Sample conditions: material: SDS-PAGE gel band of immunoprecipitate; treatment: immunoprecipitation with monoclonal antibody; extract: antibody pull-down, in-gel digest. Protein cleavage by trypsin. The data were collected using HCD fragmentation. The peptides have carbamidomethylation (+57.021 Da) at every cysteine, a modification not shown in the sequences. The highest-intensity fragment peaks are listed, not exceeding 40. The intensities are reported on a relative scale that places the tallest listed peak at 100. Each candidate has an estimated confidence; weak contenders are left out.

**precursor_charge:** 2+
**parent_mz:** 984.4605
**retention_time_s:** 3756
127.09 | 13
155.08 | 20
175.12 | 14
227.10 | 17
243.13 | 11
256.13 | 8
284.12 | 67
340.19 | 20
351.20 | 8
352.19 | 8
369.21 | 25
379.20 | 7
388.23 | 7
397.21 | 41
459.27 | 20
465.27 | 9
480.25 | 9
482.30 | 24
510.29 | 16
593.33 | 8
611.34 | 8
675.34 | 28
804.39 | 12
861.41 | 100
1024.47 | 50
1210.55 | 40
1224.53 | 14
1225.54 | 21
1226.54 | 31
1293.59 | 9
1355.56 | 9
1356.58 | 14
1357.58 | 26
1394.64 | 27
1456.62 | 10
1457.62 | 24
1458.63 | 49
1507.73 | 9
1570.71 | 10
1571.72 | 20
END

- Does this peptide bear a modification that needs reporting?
  No, none.

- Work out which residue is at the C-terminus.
  Arginine [R].

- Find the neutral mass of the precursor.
  Neutral mass: 1966.906 Da; formula: (m/z − 1.00728) × 2.

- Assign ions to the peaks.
  175.12 (y1+), 388.23 (y3+), 1226.54 (y10+), 1357.58 (y11+), 1458.63 (y12+), 1571.72 (y13+), 155.08 (b2+), 284.12 (b3+), 397.21 (b4+), 510.29 (b5+), 611.34 (b6+), 379.20 (b4-H2O+), 593.33 (b6-H2O+), 127.09 (a2+), 256.13 (a3+), 369.21 (a4+), 482.30 (a5+), 340.19 (int. PEL)

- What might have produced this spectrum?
  - GPELLTMWYGESESNVR [secure, 99%]